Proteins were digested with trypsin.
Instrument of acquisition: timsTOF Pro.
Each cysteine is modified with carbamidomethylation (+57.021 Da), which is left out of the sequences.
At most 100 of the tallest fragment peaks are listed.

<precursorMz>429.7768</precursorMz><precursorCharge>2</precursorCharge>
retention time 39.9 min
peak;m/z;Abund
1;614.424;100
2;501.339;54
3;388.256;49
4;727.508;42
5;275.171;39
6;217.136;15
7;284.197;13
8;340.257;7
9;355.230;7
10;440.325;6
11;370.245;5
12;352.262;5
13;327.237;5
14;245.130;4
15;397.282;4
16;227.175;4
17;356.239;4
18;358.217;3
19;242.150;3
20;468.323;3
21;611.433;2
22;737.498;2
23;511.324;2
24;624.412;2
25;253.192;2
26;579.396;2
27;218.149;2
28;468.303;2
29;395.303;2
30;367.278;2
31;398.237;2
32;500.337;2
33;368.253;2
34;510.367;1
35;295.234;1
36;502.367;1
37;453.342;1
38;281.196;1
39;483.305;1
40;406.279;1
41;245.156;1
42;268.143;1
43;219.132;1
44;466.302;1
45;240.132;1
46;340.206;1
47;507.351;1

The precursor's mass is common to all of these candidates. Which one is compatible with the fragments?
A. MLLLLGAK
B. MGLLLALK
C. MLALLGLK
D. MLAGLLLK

It is A, MLLLLGAK. Per candidate, the matched b and y ions number 8 for A, 1 for B, 3 for C and 3 for D.

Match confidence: 99%
Peak identities: 217.136 (a_2), 218.149 (y_2), 227.175 (internal LL), 242.150 (internal LGA), 245.130 (b_2), 275.171 (y_3), 284.197 (internal LLG), 340.206 (b_3-H2O), 340.257 (internal LLL), 358.217 (b_3), 370.245 (y_4-H2O), 388.256 (y_4), 397.282 (internal LLLG), 453.342 (internal LLLL), 501.339 (y_5), 614.424 (y_6), 727.508 (y_7)